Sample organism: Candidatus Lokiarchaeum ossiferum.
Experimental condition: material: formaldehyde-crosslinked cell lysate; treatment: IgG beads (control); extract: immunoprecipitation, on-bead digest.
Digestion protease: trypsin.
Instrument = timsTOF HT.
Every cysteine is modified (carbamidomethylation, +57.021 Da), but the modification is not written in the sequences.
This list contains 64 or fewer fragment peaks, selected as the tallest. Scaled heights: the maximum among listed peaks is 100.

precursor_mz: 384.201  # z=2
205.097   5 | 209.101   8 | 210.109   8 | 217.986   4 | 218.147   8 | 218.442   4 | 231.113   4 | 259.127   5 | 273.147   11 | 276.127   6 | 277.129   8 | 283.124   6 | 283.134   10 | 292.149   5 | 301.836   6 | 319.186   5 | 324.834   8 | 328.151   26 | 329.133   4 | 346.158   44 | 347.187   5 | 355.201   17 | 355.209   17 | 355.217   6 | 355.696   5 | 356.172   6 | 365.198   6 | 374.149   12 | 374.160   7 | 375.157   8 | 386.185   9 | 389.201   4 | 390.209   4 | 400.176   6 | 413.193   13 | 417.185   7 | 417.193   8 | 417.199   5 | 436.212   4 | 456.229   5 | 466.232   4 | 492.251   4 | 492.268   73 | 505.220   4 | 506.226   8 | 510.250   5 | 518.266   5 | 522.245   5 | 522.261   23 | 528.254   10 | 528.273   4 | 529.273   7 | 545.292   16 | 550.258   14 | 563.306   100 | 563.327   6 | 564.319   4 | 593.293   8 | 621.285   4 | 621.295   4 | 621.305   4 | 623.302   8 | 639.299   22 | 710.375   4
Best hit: GFAHHAK
Probability: 98%
Modifications: none | Molecular formula: C35H50N12O8 | Theoretical neutral mass: 766.3875 Da | Matched intensity: 41% | Bonds covered: 6 of 6 | Protein: Archaeal histone A (NEF87_000915, A0ABY6HML1) | Protein's organism: Candidatus Lokiarchaeum | Measured neutral mass: 766.387 Da
Labelled peaks:
205.097  b2+
218.147  y2+
355.209  y3+
355.696  y6++
356.172  int. FAH
413.193  b4+
417.199  int. AHHA
492.268  y4+
522.261  a5+
550.258  b5+
563.306  y5+
593.293  a6+
621.285  b6+
710.375  y6+